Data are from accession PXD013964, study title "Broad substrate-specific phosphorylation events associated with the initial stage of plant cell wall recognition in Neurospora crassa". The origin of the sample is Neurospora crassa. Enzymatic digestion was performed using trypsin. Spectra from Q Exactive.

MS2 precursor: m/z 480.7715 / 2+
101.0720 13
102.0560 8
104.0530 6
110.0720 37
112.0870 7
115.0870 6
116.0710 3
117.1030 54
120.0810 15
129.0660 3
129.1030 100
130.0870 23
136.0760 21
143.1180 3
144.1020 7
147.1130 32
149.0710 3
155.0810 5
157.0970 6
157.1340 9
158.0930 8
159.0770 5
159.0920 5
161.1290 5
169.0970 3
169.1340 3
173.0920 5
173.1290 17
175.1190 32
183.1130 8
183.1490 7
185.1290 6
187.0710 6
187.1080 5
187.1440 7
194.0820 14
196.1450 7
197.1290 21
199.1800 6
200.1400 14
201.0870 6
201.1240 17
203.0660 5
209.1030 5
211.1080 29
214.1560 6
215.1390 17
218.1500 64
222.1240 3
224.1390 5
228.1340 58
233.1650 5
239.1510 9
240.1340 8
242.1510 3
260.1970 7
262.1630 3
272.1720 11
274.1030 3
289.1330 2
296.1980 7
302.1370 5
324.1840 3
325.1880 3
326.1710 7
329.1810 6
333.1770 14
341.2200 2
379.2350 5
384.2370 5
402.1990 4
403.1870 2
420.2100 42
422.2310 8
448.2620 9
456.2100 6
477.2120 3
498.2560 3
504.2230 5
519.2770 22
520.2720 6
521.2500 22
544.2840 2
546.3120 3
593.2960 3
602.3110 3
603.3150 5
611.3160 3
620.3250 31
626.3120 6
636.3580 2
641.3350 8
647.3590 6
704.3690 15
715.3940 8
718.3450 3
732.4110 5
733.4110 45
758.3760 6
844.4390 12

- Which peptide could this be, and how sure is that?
  VQLTVSDAK 99%

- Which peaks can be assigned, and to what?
  101.07 [imm(Q)]; 129.10 [y1-H2O]; 130.09 [y1-NH3]; 147.11 [y1]; 200.14 [a2]; 201.12 [y2-NH3]; 211.11 [b2-NH3]; 218.15 [y2]; 228.13 [b2]; 274.10 [int. SDA]; 302.14 [int. VSD]; 333.18 [y3]; 341.22 [b3]; 402.20 [y4-H2O]; 403.19 [y4-NH3]; 420.21 [y4]; 422.23 [y8-H2O^2]; 519.28 [y5]; 602.31 [y6-H2O]; 620.33 [y6]; 715.39 [y7-H2O]; 733.41 [y7]; 844.44 [y8-NH3]

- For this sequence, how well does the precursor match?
  Using the theoretical m/z of 480.7717, one obtains an error of -0.3 ppm.

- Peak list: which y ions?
  y1, y2, y3, y4, y5, y6 and y7.